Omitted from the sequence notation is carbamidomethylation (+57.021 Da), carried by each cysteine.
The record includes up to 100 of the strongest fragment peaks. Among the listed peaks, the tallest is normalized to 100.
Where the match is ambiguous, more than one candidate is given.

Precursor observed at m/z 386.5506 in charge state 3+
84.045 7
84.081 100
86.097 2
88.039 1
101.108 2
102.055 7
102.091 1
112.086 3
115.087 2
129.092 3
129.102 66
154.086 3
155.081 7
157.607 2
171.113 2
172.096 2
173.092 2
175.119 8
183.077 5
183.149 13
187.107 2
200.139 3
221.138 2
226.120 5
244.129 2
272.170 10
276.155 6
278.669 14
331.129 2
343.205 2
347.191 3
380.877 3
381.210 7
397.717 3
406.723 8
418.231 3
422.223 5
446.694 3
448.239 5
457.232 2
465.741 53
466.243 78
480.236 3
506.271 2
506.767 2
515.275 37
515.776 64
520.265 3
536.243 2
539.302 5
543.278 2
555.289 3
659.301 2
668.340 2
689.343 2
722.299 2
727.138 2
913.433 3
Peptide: KVSGTEQRPR 0.99
Elemental formula: C47H84N18O16
Error: -1.1 ppm
Explained intensity: 45%
Bond coverage: 6 of 9
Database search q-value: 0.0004
Protein: Large ribosomal subunit protein uL18 (rplR, A0A9R0NRA9)
Residues: 35-44
Taxon: Amycolatopsis mediterranei
Peaks accounted for:
* 175.119 = y1 +R
* 272.170 = y2 +P
* 278.669 = y4++ +QR
* 422.223 = y7++ +GTE
* 465.741 = y8++ +S
* 515.275 = y9++ +V
* 539.302 = y4-NH3
* 668.340 = y5-NH3
* 457.232 = y8-NH3++
* 506.271 = y9-H2O++
* 506.767 = y9-NH3++
* 101.108 = a1
* 380.877 = parent-NH3+++
* 226.120 = internal VSG-H2O
* 244.129 = internal VSG
* 84.045 = imm E-H2O
* 84.081 = imm K-NH3
* 102.055 = imm E
* 112.086 = imm R-NH3

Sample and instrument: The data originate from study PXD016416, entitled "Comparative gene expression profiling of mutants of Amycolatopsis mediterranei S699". The sample was sourced from Amycolatopsis mediterranei S699. Sample details: material: cells. Proteolysis: trypsin. Spectrometer: Q Exactive.